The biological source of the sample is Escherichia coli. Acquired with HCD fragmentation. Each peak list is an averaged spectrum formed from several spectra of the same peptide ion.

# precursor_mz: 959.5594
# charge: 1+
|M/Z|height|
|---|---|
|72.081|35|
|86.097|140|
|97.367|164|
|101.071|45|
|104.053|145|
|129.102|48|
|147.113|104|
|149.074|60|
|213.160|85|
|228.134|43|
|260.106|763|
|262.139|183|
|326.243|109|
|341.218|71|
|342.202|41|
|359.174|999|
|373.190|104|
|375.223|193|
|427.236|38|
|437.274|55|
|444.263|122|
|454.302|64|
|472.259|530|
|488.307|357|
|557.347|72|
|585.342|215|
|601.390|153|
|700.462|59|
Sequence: MQVILLDK (very high)
Modified residues: none; Molecular formula: C43H78N10O12S; Theoretical neutral mass: 958.5521 Da; Protein's organism: Escherichia coli; Order not fixed by the main ion series: M1-Q2
Annotated peaks: immonium V (72.081) | immonium L/I (86.097) | immonium Q (101.071) | immonium M (104.053) | y(1)-H2O (129.102) | y(1) (147.113) | internal VI (213.160) | internal QV (228.134) | b(2) (260.106) | y(2) (262.139) | internal VIL (326.243) | internal QVI (341.218) | internal LLD (342.202) | b(3) (359.174) | y(3) (375.223) | a(4) (444.263) | internal QVIL (454.302) | b(4) (472.259) | y(4) (488.307) | a(5) (557.347) | b(5) (585.342) | y(5) (601.390) | y(6) (700.462)